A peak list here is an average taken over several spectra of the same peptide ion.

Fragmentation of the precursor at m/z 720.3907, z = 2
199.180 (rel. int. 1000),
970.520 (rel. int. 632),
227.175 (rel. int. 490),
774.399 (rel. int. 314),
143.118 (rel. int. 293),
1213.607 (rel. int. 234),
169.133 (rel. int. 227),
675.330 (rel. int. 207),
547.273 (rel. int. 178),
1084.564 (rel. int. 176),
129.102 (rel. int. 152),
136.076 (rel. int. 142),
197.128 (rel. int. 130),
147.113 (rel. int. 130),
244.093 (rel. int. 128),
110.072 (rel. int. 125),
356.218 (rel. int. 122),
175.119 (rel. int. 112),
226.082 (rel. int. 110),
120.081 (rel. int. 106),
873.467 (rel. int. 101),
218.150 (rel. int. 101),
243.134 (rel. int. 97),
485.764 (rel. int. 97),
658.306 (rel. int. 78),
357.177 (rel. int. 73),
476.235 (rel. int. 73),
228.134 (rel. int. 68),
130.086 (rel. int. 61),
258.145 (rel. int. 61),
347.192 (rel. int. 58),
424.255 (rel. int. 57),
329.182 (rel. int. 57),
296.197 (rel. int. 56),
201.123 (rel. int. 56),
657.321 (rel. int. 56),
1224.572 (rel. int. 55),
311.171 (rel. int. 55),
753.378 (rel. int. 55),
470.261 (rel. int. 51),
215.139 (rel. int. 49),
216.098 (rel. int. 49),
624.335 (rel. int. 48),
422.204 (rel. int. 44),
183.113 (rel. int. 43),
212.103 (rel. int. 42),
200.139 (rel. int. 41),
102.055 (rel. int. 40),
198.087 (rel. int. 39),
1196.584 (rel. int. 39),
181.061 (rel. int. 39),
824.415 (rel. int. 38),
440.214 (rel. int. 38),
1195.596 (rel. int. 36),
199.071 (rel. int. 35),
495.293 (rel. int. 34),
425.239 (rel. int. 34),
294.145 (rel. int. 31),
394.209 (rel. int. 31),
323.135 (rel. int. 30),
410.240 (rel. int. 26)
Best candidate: IIENPVVQAEEAK (confident)
Explained intensity: 82%
Bonds covered: 11 of 12
Protein's organism: Escherichia coli
Residues whose order the peaks leave open: none
Fragment matches:
- 199.180: a2
- 970.520: y9
- 227.175: b2
- 774.399: y7
- 1213.607: y11
- 169.133: internal PV-28
- 675.330: y6
- 547.273: y5
- 1084.564: y10
- 129.102: y1-18
- 197.128: internal PV
- 147.113: y1
- 244.093: internal EN
- 356.218: b3
- 226.082: internal EN-18
- 873.467: y8
- 218.150: y2
- 243.134: internal IE
- 485.764: y9^2
- 658.306: y6-17
- 357.177: internal IEN
- 476.235: y4
- 228.134: internal VQ
- 130.086: y1-17
- 347.192: y3
- 424.255: internal PVVQ
- 329.182: y3-18
- 296.197: internal PVV
- 201.123: y2-17
- 657.321: y6-18
- 311.171: internal NPV
- 470.261: b4
- 215.139: internal IE-28
- 216.098: internal EN-28
- 624.335: internal PVVQAE
- 212.103: internal NP
- 200.139: y2-18
- 102.055: Imm-E
- 1196.584: y11-17
- 440.214: internal ENPV
- 1195.596: y11-18
- 495.293: internal PVVQA
- 410.240: internal NPVV

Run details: The origin of the sample is Escherichia coli. Ions fragmented via HCD.